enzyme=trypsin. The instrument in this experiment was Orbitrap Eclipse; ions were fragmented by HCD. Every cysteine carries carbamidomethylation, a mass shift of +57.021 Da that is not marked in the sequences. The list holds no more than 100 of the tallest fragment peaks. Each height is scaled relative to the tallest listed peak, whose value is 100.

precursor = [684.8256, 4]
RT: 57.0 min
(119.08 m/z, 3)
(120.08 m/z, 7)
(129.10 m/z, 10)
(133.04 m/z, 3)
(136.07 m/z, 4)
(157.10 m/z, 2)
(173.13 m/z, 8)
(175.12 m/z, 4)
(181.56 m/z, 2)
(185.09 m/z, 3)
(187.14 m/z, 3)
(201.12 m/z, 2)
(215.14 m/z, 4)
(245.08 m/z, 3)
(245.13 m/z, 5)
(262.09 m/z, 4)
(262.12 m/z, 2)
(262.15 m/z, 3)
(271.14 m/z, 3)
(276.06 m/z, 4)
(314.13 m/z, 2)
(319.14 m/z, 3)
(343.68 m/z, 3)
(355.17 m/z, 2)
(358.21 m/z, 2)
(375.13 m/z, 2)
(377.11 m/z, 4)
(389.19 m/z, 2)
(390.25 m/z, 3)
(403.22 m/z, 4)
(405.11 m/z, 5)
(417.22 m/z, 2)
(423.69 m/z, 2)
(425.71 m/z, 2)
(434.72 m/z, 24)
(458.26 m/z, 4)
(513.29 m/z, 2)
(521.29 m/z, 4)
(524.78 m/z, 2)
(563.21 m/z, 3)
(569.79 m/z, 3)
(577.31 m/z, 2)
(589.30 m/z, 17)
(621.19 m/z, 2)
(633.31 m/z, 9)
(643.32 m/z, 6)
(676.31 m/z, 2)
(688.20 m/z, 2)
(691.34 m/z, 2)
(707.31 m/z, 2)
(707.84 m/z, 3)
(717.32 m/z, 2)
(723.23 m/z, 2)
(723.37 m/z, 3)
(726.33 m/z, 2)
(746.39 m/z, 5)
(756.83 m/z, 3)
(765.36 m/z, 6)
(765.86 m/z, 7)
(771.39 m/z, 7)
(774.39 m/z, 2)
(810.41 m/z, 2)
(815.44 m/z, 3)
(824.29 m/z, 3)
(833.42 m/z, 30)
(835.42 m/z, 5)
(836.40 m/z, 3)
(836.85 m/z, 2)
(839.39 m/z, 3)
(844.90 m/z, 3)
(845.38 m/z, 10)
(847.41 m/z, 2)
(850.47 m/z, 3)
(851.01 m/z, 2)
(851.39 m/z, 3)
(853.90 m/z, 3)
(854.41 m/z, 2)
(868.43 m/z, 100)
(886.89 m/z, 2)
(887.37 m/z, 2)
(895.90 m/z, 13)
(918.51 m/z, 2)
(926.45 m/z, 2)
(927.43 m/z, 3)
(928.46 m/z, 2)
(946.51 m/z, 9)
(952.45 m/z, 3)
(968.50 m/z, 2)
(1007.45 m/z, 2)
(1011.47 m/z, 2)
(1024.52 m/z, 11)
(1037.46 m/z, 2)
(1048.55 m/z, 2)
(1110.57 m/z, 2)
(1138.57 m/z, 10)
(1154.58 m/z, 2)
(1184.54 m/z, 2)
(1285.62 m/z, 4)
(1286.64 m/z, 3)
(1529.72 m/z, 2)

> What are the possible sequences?
SIKEMPFITCDEFNGVPSYMKSR, probability 0.99

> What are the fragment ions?
175.12: y1, 262.15: y2, 390.25: y3, 521.29: y4, 771.39: y6, 868.43: y7, 434.72: y7++, 1024.52: y9, 1138.57: y10, 569.79: y10++, 1285.62: y11, 643.32: y11++, 707.84: y12++, 1529.72: y13, 765.36: y13++, 845.38: y14++, 895.90: y15++, 952.45: y16++, 201.12: b2, 458.26: b4, 589.30: b5, 343.68: b6++, 833.42: b7, 417.22: b7++, 946.51: b8, 726.33: b12++, 245.13: y2-NH3, 425.71: y7-H2O++, 756.83: y13-NH3++, 836.85: y14-NH3++, 886.89: y15-H2O++, 887.37: y15-NH3++, 717.32: b12-H2O++, 173.13: a2, 918.51: a8, 129.10: int(GV-CO), 157.10: int(GV), 185.09: int(PS), 187.14: int(IT-CO), 215.14: int(IT), 245.08: int(DE), 262.09: int(TC), 262.12: int(FN), 271.14: int(NGV), 276.06: int(CD), 319.14: int(FNG), 358.21: int(PFI), 377.11: int(TCD), 389.19: int(KEM), 405.11: int(CDE), 120.08: imm. F, 133.04: imm. C(cam), 136.07: imm. Y, 765.86: y13++ isotope

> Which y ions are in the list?
y1, y2, y3, y4, y6, y7, y9, y10, y11, y12, y13, y14, y15 and y16.

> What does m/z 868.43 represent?
The annotation at m/z 868.43 is y7, which stands for the last 7 residues (PSYMKSR), charge 1+.